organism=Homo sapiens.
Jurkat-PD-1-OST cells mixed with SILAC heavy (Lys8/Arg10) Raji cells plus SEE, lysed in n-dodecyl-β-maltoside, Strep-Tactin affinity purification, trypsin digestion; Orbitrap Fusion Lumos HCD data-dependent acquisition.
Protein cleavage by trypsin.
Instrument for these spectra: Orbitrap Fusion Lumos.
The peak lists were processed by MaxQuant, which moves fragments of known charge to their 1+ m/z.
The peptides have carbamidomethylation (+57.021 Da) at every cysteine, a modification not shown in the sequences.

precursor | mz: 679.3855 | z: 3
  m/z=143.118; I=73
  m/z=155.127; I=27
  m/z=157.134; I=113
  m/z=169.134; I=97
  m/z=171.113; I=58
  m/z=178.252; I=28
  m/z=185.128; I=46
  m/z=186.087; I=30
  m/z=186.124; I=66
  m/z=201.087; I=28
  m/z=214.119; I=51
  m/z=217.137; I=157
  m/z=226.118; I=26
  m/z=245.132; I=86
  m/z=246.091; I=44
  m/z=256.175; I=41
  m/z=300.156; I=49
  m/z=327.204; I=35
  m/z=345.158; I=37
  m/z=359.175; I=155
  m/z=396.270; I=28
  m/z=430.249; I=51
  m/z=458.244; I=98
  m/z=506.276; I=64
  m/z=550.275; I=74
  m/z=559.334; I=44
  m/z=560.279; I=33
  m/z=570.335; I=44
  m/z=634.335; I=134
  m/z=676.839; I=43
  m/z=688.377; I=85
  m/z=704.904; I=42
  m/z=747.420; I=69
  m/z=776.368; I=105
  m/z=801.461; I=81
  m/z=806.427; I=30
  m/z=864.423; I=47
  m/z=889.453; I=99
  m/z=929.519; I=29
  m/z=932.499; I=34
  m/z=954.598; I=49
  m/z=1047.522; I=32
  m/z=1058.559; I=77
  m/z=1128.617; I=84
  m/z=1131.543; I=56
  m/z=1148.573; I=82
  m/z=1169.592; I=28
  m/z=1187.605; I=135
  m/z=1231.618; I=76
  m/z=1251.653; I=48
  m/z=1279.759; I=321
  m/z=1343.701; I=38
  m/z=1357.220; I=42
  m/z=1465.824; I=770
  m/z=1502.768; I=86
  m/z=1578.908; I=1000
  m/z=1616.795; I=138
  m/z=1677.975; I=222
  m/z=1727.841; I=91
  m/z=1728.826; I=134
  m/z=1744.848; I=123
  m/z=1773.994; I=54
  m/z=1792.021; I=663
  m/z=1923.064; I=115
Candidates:
1. IMNVIGEPIDER[Label:13C(6)15N(4)]GPIK[Label:13C(6)15N(2)]TK[Label:13C(6)15N(2)] (99%)
Modifications: a heavy SILAC label on R12, a heavy SILAC label on K16 and a heavy SILAC label on K18; Elemental formula: C70[13C]18H152N16[15N]8O27S; Calculated monoisotopic mass: 2035.1346 Da; Precursor mass error: +0.0 ppm; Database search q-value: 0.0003; From protein: ATP synthase F(1) complex subunit beta, mitochondrial (ATP5F1B, P06576); Precursor neutral mass: 2035.135 Da; Order not fixed by the main ion series: P8-D10, E11-K16
Labelled peaks: 143.118 -> int(IG-CO) | 155.127 -> y1 | 171.113 -> int(IG) | 186.124 -> int(NV-CO) | 214.119 -> int(NV) | 217.137 -> a2 | 245.132 -> b2 | 246.091 -> int(MN) | 256.175 -> y2 | 300.156 -> int(IGE) | 327.204 -> int(NVI) | 345.158 -> int(MNV) | 359.175 -> b3 | 430.249 -> a4 | 458.244 -> b4 | 704.904 -> y12 2+ | 954.598 -> y8 | 1279.759 -> y11 | 1465.824 -> y13 | 1578.908 -> y14 | 1677.975 -> y15 | 1773.994 -> y16-H2O | 1792.021 -> y16 | 1923.064 -> y17